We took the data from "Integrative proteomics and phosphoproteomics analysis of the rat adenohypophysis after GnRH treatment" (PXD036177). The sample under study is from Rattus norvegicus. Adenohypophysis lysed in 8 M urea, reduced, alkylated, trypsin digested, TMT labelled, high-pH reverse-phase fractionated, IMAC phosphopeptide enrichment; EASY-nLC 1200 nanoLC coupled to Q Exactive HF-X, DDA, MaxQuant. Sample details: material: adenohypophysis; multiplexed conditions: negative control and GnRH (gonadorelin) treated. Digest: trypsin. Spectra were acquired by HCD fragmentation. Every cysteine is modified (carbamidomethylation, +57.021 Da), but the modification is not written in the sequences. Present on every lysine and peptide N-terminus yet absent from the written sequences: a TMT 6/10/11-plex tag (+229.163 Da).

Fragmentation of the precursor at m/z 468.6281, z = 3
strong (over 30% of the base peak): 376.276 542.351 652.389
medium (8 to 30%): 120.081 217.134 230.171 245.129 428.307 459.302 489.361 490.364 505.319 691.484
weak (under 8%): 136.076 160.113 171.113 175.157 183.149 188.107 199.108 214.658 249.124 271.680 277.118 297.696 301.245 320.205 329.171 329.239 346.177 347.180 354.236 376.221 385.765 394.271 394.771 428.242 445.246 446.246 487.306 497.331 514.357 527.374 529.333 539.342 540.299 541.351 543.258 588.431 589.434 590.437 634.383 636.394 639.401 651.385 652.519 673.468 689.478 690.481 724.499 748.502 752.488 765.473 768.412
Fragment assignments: 376.276 (y1), 505.319 (y2), 652.389 (y3), 765.473 (y4), 329.239 (b1), 428.307 (b2), 542.351 (b3), 639.401 (b4), 752.488 (b5), 487.306 (y2-H2O), 634.383 (y3-H2O), 301.245 (a1), 514.357 (a3), 249.124 (internal FE-CO), 277.118 (internal FE), 120.081 (immonium F), 230.171 (intact tag)
Candidate sequences:
1) VVNPLFEK, probability 99%
Modified residues: only the fixed ones
Precursor mass error: +2.5 ppm
Bond coverage: 7 of 7
Stretches of unproven order: none